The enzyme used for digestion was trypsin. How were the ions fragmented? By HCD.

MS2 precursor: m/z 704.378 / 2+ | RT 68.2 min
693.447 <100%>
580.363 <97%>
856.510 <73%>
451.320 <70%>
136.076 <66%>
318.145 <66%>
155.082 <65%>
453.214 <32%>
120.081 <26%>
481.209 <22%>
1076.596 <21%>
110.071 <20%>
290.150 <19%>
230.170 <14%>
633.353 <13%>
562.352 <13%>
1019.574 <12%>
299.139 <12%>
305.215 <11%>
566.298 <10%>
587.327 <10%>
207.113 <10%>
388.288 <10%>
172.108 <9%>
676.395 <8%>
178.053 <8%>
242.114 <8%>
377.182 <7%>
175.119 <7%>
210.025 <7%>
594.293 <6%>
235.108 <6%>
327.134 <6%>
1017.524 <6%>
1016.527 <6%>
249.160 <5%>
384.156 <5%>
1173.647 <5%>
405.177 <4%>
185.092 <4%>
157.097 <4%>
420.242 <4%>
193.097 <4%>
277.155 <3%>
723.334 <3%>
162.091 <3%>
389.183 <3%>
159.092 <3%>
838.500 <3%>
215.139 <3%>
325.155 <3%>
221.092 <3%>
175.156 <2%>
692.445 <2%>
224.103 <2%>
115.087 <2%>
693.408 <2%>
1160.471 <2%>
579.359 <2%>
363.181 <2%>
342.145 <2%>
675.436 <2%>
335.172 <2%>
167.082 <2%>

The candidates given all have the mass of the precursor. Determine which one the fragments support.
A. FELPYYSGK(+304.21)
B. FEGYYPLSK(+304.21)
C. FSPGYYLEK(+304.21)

C
Matched fragment ions of the b and y series: 1 for A, 1 for B and 10 for C.

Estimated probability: 99%
Fragment matches: 120.081 Imm-F, 136.076 Imm-Y, 155.082 PG internal, 157.097 SP-CO internal, 167.082 SP-H2O internal, 185.092 SP internal, 193.097 GY-CO internal, 207.113 a2, 221.092 GY internal, 224.103 SPG-H2O internal, 235.108 b2, 242.114 SPG internal, 249.160 YL-CO internal, 277.155 YL internal, 299.139 YY-CO internal, 305.215 intact tag, 318.145 PGY internal, 327.134 YY internal, 384.156 GYY internal, 389.183 b4, 405.177 SPGY internal, 420.242 y4-NH3^2, 451.320 y1, 481.209 PGYY internal, 562.352 y2-H2O, 580.363 y2, 587.327 y7^2, 594.293 PGYYL internal, 675.436 y3-H2O, 693.447 y3, 723.334 PGYYLE internal, 838.500 y4-H2O, 856.510 y4, 1019.574 y5, 1076.596 y6, 1173.647 y7